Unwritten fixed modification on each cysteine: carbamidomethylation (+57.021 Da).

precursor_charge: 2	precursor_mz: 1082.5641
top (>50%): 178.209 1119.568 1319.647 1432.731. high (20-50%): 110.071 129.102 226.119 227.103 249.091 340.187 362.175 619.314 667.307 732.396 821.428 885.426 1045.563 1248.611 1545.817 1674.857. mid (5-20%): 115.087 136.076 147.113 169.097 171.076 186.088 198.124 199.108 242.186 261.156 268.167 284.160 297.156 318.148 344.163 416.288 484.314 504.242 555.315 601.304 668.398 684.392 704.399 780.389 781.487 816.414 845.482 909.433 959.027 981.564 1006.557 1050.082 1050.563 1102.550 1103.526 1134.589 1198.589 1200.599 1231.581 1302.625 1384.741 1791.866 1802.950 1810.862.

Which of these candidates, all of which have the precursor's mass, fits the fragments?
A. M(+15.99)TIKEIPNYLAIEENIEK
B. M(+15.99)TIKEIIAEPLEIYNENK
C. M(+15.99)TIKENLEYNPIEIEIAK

Option B.

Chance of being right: 99%
Fragment ions:
129.102,y1-H2O
136.076,Imm-Y
147.113,y1
199.108,EP-CO internal
227.103,EP internal
242.186,IK internal
249.091,b2
261.156,y2
340.187,EPL internal
344.163,b3-H2O
362.175,b3
484.314,IKEI internal
504.242,y4
555.315,b5-CH4SO
601.304,b5-H2O
619.314,b5
667.307,y5
668.398,b6-CH4SO
704.399,a6
732.396,b6
780.389,y6
781.487,b7-CH4SO
845.482,b7
909.433,y7
981.564,b9-CH4SO
1045.563,b9
1050.563,prec-CH4SO++
1102.550,y9-NH3
1119.568,y9
1231.581,y10-NH3
1248.611,y10
1302.625,y11-NH3
1319.647,y11
1384.741,b12
1432.731,y12
1545.817,y13
1674.857,y14
1802.950,y15